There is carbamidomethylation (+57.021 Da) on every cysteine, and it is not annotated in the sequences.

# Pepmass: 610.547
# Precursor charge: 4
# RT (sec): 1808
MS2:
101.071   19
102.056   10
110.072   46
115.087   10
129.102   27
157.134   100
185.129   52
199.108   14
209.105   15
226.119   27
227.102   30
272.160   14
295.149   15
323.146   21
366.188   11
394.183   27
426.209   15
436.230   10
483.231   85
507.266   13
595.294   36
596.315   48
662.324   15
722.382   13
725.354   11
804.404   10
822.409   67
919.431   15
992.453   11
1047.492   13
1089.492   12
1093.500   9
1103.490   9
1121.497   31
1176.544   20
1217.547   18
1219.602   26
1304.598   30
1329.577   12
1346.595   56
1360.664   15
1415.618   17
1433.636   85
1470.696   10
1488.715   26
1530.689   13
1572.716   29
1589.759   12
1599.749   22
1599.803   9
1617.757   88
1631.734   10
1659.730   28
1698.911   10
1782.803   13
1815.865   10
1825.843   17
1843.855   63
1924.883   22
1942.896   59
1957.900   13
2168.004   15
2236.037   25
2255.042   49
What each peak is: Q immonium (101.071), E immonium (102.056), H immonium (110.072), a2 (157.134), b2 (185.129), internal-EP-CO (199.108), internal-AH (209.105), internal-PQ (226.119), internal-EP (227.102), b3 (272.160), internal-GGAH (323.146), y5 (426.209), y6 (483.231), y7 (596.315), y8 (725.354), y9-H2O (804.404), y9 (822.409), b12 (1360.664), b13-H2O (1470.696), b13 (1488.715), a14 (1589.759), b14-H2O (1599.749), b14 (1617.757), a16 (1815.865), b16-H2O (1825.843), b16 (1843.855), y18-H2O (1924.883), y18 (1942.896), y20 (2168.004), y21 (2255.042)
Assignment: ALSPQPSREHQEQEPELGGAHAA
Match probability: 90%
Next best: n/a
Mods: none
Theoretical neutral mass: 2438.1575 Da
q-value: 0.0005
Source protein: Mitochondrial antiviral-signaling protein (Mavs, Q8VCF0)
Residues: 184-206
Taxon: Mus musculus
Measured neutral mass: 2438.159 Da

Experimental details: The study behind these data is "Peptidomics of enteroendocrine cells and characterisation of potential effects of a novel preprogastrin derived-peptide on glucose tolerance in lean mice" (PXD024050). Source species: Mus musculus. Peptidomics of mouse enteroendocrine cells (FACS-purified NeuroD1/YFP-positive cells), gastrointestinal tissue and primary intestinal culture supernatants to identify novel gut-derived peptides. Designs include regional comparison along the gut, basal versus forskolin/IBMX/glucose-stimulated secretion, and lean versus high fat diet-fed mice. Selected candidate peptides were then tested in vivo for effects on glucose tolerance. Digestion protocol: none (no protease). Acquisition was done on Q Exactive.